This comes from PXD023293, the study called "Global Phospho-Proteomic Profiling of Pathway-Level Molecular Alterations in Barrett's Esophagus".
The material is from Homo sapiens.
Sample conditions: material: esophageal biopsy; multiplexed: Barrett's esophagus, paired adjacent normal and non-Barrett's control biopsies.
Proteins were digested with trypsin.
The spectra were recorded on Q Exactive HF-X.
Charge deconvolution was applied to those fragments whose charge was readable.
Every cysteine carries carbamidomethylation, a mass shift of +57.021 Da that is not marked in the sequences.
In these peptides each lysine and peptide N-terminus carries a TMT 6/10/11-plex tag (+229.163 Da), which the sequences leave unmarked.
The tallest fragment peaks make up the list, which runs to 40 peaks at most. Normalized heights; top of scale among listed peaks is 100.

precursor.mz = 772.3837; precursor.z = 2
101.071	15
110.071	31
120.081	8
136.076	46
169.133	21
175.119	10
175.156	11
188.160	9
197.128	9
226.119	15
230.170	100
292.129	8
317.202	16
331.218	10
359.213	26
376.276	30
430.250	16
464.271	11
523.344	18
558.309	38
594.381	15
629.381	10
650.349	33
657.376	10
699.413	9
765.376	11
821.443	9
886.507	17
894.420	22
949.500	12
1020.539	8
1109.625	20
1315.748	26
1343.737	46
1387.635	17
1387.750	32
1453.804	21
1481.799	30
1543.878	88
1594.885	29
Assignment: SFWEN[+0.9840]NCK
Reliability: 60%
Other possibilities: SFWENN[+0.9840]CK, 30%; something else, 10%
Positional isomers that this scan does not fully resolve.
Identified fragments for the leading candidate: 120.081 = immonium F, 230.170 = intact tag, 317.202 = b1+, 376.276 = y1+, 464.271 = b2+, 650.349 = b3+, 765.376 = y4+, 894.420 = b5+